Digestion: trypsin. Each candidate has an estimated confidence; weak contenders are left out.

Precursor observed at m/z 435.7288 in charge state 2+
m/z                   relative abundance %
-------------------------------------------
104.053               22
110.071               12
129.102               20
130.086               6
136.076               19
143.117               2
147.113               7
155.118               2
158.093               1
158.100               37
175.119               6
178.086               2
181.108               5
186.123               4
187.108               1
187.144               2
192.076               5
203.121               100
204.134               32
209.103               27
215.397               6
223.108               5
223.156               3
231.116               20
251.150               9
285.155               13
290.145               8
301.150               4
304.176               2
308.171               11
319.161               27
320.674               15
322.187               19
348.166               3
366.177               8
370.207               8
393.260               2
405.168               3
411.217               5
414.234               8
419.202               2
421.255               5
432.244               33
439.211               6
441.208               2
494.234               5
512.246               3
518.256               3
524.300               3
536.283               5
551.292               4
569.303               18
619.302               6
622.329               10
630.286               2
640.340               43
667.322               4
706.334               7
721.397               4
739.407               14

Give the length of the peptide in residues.
8 residues in total.

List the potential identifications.
MVAHLN(+0.98)GK
Posterior probability: 99%

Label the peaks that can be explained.
a2 203.121 | y6 640.340 | y4 432.244 | y2 204.134 | int AH 209.103 | y3 319.161 | Imm-M 104.053 | y1-H2O 129.102 | b2 231.116 | int AHL 322.187 | y5 569.303 | y6 2+ 320.674 | y7 739.407 | y5 2+ 285.155 | Imm-H 110.071 | int VAH 308.171 | int HL 251.150 | int HLN(+0.98) 366.177 | y4-H2O 414.234 | y7 2+ 370.207 | y1 147.113 | b7-H2O 706.334 | b4 439.211 | y1-NH3 130.086 | int AH-CO 181.108 | int VAHL 421.255 | a4 411.217 | b6 667.322 | y2-H2O 186.123 | y3-H2O 301.150 | int HL-CO 223.156 | y2-NH3 187.108

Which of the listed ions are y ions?
y1, y2, y3, y4, y5, y6 and y7.